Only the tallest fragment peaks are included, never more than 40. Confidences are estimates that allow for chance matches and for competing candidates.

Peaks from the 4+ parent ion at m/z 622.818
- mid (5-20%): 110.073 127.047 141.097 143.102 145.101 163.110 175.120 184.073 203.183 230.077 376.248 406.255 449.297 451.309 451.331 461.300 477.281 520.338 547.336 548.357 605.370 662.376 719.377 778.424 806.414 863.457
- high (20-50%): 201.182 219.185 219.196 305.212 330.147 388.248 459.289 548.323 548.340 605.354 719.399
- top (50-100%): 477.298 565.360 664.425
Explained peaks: 565.36 is y2 +NK[iTRAQ8plex]; 664.43 is y3 +V; 406.26 is b1 +[iTRAQ8plex]-T; 477.30 is b2 +A; 548.34 is b3 +A; 605.35 is b4 +G; 662.38 is b5 +G; 719.40 is b6 +G; 863.46 is b8 +SG; 459.29 is b2-H2O; 449.30 is a2; 520.34 is a3; 230.08 is int ND; 305.21 is whole tag
Best candidate: [iTRAQ8plex]-TAAGGGSGSGTSTANDEVVNK[iTRAQ8plex] (confidence 90%)
Modified residues: an iTRAQ 8-plex tag on the N-terminus and an iTRAQ 8-plex tag on K21; Monoisotopic mass: 2487.2662 Da; Matched intensity: 48%; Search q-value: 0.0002; Measured neutral mass: 2487.243 Da; Order not shown by the fragments: S7-G8, S9-V18, N20-K21

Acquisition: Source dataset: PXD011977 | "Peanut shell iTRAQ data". The sample under study is from Arachis hypogaea. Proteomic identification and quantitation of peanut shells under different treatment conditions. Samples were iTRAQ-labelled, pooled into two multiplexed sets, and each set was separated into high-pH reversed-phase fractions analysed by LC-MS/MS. Sample details: run type: fraction series; material: shell; extract: high-pH reversed-phase peptide fraction; itraq channels: mixed treatment conditions. Proteolytic enzyme: trypsin. Measurements were performed with TripleTOF 5600 as the instrument.